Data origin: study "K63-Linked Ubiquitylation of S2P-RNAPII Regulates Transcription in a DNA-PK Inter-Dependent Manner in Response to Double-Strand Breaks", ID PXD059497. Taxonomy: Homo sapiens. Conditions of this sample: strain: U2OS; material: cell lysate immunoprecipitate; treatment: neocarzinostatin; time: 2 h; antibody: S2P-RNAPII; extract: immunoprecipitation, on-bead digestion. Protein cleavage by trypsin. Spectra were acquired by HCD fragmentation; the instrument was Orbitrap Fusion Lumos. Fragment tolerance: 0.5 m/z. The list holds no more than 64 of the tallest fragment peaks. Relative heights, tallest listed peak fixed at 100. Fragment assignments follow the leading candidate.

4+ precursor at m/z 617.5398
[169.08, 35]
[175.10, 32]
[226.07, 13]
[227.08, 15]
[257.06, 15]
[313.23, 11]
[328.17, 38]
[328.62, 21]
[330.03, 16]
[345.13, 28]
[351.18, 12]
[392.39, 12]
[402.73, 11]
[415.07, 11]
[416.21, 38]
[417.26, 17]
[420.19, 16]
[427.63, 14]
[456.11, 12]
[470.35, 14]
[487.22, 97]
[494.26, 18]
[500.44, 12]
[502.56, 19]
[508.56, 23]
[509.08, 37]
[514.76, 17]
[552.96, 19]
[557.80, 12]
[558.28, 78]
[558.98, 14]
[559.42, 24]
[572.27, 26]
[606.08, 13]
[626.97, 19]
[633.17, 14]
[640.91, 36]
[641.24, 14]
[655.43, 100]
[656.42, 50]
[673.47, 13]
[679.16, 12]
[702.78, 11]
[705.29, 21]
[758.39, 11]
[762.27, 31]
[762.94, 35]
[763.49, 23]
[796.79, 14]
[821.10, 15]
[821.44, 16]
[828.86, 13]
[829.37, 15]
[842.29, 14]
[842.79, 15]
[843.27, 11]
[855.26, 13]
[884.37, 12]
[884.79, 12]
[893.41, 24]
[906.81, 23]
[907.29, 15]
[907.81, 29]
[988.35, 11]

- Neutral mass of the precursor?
  Result 2466.130 Da; calc: (m/z − 1.00728) × 4.

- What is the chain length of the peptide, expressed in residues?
  A total of 23 residues.

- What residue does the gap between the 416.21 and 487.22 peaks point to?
  A residue mass of 71.04, that of alanine (A), matches the observed gap of 71.01.

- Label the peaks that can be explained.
  175.10 y1, 226.07 b2-H2O, 227.08 b2-NH3, 328.17 y7 2+ or y3-NH3, 345.13 y3, 351.18 b6 2+, 416.21 y4, 487.22 y5, 558.28 y6, 572.27 b11 2+, 640.91 b12 2+, 655.43 y7, 656.42 y7 isotope, 705.29 b13 2+, 758.39 b7, 762.27 b14 2+, 829.37 b8, 842.79 b15 2+, 855.26 y16 2+, 884.37 y17 2+, 906.81 b16 2+

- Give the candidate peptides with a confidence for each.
  SRKEEAGAGEQHQDC[Carbamidomethyl]EPAAAAVR
Match confidence: very strong, 99%